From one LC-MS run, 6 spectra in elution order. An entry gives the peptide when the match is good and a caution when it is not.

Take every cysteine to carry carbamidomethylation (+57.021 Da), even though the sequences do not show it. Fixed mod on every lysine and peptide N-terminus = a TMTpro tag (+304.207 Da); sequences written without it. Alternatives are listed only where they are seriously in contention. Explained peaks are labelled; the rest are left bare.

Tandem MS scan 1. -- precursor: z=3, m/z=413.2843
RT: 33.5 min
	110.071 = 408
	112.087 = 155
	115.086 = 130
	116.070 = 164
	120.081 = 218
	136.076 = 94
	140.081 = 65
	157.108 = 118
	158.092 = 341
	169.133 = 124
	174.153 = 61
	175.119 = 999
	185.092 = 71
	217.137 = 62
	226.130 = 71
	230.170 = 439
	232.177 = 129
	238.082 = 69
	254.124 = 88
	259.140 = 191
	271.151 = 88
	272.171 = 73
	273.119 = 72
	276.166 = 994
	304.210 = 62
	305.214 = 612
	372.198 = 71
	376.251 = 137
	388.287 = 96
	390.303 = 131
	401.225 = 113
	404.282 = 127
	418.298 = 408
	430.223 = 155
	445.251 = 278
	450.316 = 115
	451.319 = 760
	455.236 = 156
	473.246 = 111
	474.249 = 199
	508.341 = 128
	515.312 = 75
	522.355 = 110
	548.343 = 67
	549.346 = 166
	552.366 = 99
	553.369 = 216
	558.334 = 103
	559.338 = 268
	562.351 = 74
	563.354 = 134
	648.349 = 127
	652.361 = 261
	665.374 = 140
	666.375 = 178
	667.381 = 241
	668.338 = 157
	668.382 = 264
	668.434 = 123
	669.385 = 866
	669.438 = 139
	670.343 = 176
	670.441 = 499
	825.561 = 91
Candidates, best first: no peptide assigned

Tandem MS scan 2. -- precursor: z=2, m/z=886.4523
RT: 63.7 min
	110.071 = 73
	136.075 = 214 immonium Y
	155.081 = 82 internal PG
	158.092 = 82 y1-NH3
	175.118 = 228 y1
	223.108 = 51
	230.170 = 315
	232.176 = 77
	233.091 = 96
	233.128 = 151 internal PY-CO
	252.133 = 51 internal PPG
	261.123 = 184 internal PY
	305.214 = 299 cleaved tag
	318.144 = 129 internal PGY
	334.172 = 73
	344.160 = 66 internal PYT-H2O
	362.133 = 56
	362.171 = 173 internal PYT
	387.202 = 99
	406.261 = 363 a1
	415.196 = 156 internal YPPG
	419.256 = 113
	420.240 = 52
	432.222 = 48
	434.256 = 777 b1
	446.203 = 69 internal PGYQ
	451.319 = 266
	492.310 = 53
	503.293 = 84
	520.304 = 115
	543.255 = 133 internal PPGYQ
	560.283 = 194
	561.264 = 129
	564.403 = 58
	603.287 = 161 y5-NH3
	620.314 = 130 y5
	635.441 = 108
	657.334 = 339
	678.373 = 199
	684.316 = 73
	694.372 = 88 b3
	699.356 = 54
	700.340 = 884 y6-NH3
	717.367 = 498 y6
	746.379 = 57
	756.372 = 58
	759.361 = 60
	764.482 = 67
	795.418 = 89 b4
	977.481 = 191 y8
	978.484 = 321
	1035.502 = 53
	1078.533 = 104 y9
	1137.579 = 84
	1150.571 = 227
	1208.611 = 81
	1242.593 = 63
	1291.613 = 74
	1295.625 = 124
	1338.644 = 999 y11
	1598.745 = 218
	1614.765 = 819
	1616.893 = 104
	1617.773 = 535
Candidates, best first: {"EPYTPYPPGYQR": 0.99}

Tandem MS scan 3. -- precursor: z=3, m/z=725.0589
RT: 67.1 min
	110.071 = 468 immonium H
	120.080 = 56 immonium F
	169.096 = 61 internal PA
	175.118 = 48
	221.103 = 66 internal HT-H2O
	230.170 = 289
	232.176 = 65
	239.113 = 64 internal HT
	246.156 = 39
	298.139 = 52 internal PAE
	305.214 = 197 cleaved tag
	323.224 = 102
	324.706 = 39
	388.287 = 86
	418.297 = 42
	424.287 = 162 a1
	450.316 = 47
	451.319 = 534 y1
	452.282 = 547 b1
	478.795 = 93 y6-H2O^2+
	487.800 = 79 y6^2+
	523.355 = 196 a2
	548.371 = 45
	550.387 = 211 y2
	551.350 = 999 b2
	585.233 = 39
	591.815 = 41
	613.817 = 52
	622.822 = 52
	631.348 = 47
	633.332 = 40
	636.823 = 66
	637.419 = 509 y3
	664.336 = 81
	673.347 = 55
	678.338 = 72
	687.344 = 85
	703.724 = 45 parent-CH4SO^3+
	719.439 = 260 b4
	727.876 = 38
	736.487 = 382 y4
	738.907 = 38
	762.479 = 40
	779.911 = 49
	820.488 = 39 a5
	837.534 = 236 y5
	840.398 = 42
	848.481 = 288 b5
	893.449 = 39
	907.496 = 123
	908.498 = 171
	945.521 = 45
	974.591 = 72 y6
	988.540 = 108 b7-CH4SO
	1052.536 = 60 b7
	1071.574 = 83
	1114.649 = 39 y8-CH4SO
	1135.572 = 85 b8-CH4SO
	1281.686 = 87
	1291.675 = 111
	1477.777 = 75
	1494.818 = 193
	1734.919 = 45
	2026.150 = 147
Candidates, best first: {"FVPAEM[Oxidation]GM[Oxidation]HTVSVK": 0.99}

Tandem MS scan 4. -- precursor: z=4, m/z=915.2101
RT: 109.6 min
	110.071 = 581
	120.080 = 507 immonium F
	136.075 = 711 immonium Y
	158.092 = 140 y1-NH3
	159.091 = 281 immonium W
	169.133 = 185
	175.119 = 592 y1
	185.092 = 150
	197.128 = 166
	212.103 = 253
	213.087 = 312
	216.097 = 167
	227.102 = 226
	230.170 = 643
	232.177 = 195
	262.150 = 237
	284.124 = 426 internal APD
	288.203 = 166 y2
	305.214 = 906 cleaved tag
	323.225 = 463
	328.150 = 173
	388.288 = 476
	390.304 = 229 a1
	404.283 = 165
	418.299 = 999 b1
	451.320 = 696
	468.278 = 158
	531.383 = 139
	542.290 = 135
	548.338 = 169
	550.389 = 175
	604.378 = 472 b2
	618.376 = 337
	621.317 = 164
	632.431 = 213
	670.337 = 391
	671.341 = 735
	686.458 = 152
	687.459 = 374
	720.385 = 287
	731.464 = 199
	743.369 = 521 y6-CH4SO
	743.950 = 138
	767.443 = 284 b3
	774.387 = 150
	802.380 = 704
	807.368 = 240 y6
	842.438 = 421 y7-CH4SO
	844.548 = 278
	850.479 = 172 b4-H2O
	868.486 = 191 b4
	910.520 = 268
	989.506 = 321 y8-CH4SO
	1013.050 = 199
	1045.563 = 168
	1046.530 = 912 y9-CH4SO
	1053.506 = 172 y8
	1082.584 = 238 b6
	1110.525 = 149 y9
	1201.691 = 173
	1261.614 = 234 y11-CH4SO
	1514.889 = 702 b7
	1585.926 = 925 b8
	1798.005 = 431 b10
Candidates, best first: {"LWYTVDKAPDAWDYSQGFVNEEM[Oxidation]IR": 0.99}

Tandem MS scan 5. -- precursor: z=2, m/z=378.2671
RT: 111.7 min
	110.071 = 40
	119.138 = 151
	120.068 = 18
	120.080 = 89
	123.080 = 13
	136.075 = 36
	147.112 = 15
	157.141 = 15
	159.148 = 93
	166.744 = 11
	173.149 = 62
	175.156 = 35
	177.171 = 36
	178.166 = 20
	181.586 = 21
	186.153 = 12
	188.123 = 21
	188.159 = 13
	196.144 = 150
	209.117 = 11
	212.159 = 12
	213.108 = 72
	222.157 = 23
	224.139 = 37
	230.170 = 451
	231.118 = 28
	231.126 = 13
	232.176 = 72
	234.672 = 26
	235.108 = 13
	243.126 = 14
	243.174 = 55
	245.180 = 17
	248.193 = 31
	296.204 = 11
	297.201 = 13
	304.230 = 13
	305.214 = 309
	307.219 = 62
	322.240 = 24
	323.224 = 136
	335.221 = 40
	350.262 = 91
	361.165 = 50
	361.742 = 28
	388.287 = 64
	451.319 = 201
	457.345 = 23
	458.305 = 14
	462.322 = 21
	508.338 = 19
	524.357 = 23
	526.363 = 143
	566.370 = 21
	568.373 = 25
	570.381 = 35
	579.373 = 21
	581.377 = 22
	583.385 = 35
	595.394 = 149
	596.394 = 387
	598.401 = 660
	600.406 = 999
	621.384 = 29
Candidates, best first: no peptide assigned

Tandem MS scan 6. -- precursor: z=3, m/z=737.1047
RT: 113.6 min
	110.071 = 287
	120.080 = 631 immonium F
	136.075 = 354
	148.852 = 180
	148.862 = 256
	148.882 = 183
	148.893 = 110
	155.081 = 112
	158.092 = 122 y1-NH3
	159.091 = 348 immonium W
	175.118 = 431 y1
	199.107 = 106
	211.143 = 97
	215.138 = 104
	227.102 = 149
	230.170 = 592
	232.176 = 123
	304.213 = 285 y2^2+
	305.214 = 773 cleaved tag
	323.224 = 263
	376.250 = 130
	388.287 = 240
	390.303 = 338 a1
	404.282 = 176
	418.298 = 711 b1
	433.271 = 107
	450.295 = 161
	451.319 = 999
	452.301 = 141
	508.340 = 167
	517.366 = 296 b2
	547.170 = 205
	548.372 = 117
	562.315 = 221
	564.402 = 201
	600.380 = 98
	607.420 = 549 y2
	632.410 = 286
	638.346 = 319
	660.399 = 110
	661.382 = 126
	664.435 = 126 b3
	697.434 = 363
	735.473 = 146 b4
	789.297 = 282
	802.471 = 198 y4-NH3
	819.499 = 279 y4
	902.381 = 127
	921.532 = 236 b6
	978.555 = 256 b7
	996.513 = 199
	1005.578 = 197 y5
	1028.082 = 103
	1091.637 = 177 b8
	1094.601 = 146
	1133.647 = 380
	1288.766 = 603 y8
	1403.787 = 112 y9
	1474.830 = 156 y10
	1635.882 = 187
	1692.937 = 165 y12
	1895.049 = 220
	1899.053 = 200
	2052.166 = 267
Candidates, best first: {"IVFAADGLLWPDKR": 0.99}

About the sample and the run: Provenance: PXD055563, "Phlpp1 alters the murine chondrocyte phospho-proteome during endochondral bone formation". The sample analysed here came from Mus musculus. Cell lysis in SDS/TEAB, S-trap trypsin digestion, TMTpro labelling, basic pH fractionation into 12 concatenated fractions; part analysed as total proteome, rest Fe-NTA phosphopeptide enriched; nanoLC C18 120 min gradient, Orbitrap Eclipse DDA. Sample details: material: chondrocytes; extract: total protein (unenriched); fraction: 10. Digestion protease: trypsin.